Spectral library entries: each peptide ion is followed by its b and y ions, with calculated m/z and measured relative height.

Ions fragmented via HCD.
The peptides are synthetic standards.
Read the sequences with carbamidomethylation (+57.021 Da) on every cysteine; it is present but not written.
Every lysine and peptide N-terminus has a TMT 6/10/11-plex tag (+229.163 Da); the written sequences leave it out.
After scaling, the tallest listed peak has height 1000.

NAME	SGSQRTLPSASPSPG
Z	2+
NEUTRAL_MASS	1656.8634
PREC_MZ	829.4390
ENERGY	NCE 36
m/z (Th)	norm. int.	assignment
173.092	1000	y2+
260.124	110	y3+
317.202	50	b1+
357.177	120	y4+
374.224	10	b2+
444.209	40	y5+
461.256	20	b3+
480.277	40	b7++
528.804	20	b8++
572.320	60	b9++
589.314	20	b4+
607.838	80	b10++
651.354	200	b11++
699.331	50	y8+
699.881	50	b12++
743.397	200	b13++
745.415	20	b5+
812.415	10	y9+
846.463	20	b6+
959.547	40	b7+
1143.632	20	b9+
1197.622	20	y12+
1214.669	30	b10+
1284.654	40	y13+
1301.701	70	b11+
1341.676	20	y14+
1485.786	20	b13+
$$$$

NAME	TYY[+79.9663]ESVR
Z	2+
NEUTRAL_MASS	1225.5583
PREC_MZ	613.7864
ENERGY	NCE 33
m/z (Th)	norm. int.	assignment
175.119	1000	y1+
274.187	190	y2+
331.218	180	b1+
361.219	290	y3+
490.262	20	y4+
494.281	100	b2+
733.292	30	y5+
737.311	40	b3+
866.353	110	b4+
896.355	70	y6+
953.385	110	b5+
1052.454	100	b6+
$$$$

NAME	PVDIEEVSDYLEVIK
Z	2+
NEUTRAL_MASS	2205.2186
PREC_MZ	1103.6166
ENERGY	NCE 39
m/z (Th)	norm. int.	assignment
327.223	20	b1+
376.276	590	y1+
426.291	190	b2+
489.360	330	y2+
541.318	1000	b3+
588.428	240	y3+
654.402	190	b4+
717.471	140	y4+
783.445	290	b5+
830.555	90	y5+
912.488	510	b6+
993.618	170	y6+
1011.556	200	b7+
1098.588	70	b8+
1108.645	40	y7+
1195.677	140	y8+
1213.615	410	b9+
1294.746	50	y9+
1376.678	140	b10+
1423.788	40	y10+
1489.762	80	b11+
1552.831	40	y11+
1618.805	120	b12+
1665.915	50	y12+
1717.873	50	b13+
1780.942	20	y13+
1830.957	20	b14+
$$$$

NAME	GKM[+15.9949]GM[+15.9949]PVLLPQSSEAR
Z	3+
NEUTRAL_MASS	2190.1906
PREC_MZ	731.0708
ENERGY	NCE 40
m/z (Th)	norm. int.	assignment
175.119	240	y1+
246.156	350	y2+
287.192	40	b1+
322.728	30	b2++
375.199	30	y3+
387.691	90	y7++
424.757	70	b4++
444.233	10	y8++
462.231	50	y4+
498.275	90	b5++
546.801	10	b6++
549.263	120	y5+
596.335	90	b7++
644.450	30	b2+
652.877	60	b8++
677.321	90	y6+
709.419	50	b9++
774.374	1000	y7+
848.506	10	b4+
887.458	260	y8+
1000.542	300	y9+
1099.611	70	y10+
1196.663	340	y11+
$$$$

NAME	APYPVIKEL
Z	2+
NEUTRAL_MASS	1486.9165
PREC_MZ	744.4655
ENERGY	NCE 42
m/z (Th)	norm. int.	assignment
301.207	1000	b1+
398.260	160	b2+
464.307	40	y6++
561.323	320	b3+
614.397	70	b7++
618.402	440	y3+
658.376	40	b4+
678.918	40	b8++
731.486	340	y4+
757.445	160	b5+
830.555	90	y5+
870.529	60	b6+
927.608	640	y6+
1090.671	70	y7+
1187.724	210	y8+
$$$$